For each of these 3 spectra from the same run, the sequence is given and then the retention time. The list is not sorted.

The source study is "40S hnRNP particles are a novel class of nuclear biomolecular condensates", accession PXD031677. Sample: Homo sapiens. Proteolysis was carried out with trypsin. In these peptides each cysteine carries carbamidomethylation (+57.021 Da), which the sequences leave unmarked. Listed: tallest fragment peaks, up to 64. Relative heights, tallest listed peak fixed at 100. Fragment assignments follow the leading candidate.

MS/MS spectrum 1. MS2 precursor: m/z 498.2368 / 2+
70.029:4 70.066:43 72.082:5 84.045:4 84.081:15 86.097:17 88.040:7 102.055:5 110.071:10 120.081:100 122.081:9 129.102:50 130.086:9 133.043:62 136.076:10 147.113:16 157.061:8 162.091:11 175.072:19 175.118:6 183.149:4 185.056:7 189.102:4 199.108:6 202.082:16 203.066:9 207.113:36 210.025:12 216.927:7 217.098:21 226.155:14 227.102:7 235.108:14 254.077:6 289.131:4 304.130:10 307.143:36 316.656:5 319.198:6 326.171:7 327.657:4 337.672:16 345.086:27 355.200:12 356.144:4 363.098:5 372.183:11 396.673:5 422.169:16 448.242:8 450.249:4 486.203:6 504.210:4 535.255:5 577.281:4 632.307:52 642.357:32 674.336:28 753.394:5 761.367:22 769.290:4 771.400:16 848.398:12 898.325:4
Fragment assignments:
70.066,immonium P
84.045,immonium E-H2O
84.081,immonium K-NH3
102.055,immonium E
120.081,immonium F
129.102,y1-H2O
130.086,y1-NH3
147.113,y1
207.113,a2
217.098,b2-H2O
235.108,b2
304.130,b3-H2O
319.198,y3
337.672,y6^2+
356.144,int(PEE)
372.183,y7-H2O^2+
448.242,y4
577.281,y5
674.336,y6
761.367,y7
848.398,y8
Peptide matches:
1) FSSPEEATK, firm
RT: 15.6 min

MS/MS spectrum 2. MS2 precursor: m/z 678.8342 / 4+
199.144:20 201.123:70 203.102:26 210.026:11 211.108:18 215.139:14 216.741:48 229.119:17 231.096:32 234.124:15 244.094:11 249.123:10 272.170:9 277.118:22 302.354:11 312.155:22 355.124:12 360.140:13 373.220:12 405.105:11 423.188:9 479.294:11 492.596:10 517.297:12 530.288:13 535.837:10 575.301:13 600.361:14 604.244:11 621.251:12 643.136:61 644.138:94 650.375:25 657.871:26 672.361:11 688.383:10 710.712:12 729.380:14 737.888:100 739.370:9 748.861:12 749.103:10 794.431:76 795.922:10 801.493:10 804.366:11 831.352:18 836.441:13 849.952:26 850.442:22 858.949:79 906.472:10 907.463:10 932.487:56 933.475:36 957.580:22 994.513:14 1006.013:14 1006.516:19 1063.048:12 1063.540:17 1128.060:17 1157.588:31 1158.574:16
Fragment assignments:
201.123,a2
203.102,int(TE-CO)
211.108,b2-H2O
229.119,b2
231.096,int(TE)
244.094,int(EN)
249.123,int(FE-CO)
277.118,int(FE)
312.155,b3-H2O
360.140,int(TEE)
405.105,int(CDE)
479.294,y9^2+
517.297,y5
535.837,y10^2+
600.361,y11^2+
657.871,y12^2+
729.380,y13-NH3^2+
737.888,y13^2+
794.431,y14^2+
801.493,y7
831.352,b7-H2O
849.952,y15-H2O^2+
850.442,y15-NH3^2+
858.949,y15^2+
932.487,y16^2+
957.580,y9
1006.013,y17^2+
1006.516,y17^2+ isotope
1063.048,y18^2+
1063.540,y18^2+ isotope
Peptide matches:
1) EVTEENFFEICDELGVKRPSSVK, firm
RT: 43.8 min

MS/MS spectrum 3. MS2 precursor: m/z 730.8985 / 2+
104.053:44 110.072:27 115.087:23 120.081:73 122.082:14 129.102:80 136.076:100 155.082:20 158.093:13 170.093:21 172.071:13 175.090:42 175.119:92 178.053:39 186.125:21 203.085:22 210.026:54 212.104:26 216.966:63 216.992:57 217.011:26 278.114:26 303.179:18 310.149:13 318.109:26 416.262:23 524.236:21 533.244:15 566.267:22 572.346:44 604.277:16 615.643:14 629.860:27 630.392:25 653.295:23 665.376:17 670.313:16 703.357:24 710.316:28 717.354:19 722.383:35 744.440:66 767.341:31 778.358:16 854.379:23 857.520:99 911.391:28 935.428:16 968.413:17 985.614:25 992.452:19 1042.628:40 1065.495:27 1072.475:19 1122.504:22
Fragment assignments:
104.053,immonium M
158.093,y1-NH3
175.090,a2
175.119,y1
203.085,b2
303.179,y2
318.109,b3
416.262,y3
572.346,y10^2+
604.277,b6
629.860,y11^2+
630.392,y5
665.376,y12^2+
717.354,b7
722.383,precursor-NH3^2+
744.440,y6
857.520,y7
985.614,y8
1042.628,y9
Peptide matches:
1) MADTGKLNTLLQR, firm
RT: 31.9 min